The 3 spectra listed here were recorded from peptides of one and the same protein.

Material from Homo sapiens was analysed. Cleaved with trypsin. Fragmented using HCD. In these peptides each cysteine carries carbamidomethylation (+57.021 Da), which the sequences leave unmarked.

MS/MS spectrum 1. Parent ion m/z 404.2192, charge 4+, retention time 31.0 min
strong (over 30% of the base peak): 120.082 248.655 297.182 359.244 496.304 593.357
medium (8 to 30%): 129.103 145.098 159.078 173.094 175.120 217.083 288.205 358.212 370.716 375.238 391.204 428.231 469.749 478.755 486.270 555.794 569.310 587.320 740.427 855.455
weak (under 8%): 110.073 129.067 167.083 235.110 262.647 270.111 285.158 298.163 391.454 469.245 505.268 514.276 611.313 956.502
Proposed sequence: KTGAQTATDFPHAIR
P(correct): 0.99
Other possibilities: none close
Fragment matches: 175.120 is y1, 288.205 is y2, 359.244 is y3, 496.304 is y4, 248.655 is y4++, 593.357 is y5, 297.182 is y5++, 740.427 is y6, 370.716 is y6++, 855.455 is y7, 428.231 is y7++, 956.502 is y8, 478.755 is y8++, 514.276 is y9++, 358.212 is b4, 486.270 is b5, 587.320 is b6, 469.749 is y8-H2O++, 505.268 is y9-H2O++, 555.794 is y10-H2O++, 469.245 is b5-NH3, 569.310 is b6-H2O, 285.158 is b6-H2O++, 129.067 is int GA, 145.098 is int TA-CO, 159.078 is int TG, 173.094 is int TA, 217.083 is int TD, 110.073 is immonium H, 120.082 is immonium F

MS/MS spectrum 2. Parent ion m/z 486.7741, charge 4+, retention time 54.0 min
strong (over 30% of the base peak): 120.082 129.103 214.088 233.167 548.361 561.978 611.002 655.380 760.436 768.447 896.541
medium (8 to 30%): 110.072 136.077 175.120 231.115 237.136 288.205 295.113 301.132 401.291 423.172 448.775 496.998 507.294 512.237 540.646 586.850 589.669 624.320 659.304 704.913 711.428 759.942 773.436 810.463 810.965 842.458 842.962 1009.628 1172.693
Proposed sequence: IFM[+15.9949]QVHYLKGYFLLR
P(correct): 0.99
Other possibilities: none close
Fragment matches: 175.120 is y1, 288.205 is y2, 401.291 is y3, 548.361 is y4, 711.428 is y5, 768.447 is y6, 896.541 is y7, 448.775 is y7++, 1009.628 is y8, 1172.693 is y9, 586.850 is y9++, 655.380 is y10++, 704.913 is y11++, 842.458 is y13++, 561.978 is y13+++, 611.002 is y14+++, 760.436 is y12-NH3++, 810.463 is y13-CH4SO++, 233.167 is a2, 237.136 is int VH, 295.113 is int FM[+15.9949], 301.132 is int HY, 423.172 is int FM[+15.9949]Q, 110.072 is immonium H, 120.082 is immonium F, 136.077 is immonium Y, 810.965 is y13-CH4SO++ iso1, 842.962 is y13++ iso1

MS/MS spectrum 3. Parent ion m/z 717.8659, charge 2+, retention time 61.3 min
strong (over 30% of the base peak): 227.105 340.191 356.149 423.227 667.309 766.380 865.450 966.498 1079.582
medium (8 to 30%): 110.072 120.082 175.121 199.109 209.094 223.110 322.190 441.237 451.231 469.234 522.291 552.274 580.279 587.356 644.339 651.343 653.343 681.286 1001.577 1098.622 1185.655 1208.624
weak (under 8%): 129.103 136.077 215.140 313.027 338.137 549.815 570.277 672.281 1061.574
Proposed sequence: [+42.0106]-SPELTVVSEEFR
P(correct): 0.99
Other possibilities: none close
Fragment matches: 175.121 is y1, 322.190 is y2, 451.231 is y3, 580.279 is y4, 667.309 is y5, 766.380 is y6, 865.450 is y7, 966.498 is y8, 1079.582 is y9, 1208.624 is y10, 653.343 is y11++, 227.105 is b2, 356.149 is b3, 469.234 is b4, 570.277 is b5, 1061.574 is y9-H2O, 644.339 is y11-H2O++, 209.094 is b2-H2O, 338.137 is b3-H2O, 552.274 is b5-H2O, 651.343 is b6-H2O, 199.109 is a2, 441.237 is a4, 215.140 is int LT, 340.191 is int PEL, 120.082 is immonium F

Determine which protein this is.
Aminopeptidase O (AOPEP, Q8N6M6).

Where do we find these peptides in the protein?
SPELTVVSEEFR (173-184), KTGAQTATDFPHAIR (231-245), IFMQVHYLKGYFLLR (580-594).

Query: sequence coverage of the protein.
They cover 5% of the protein, 42 of its 819 residues.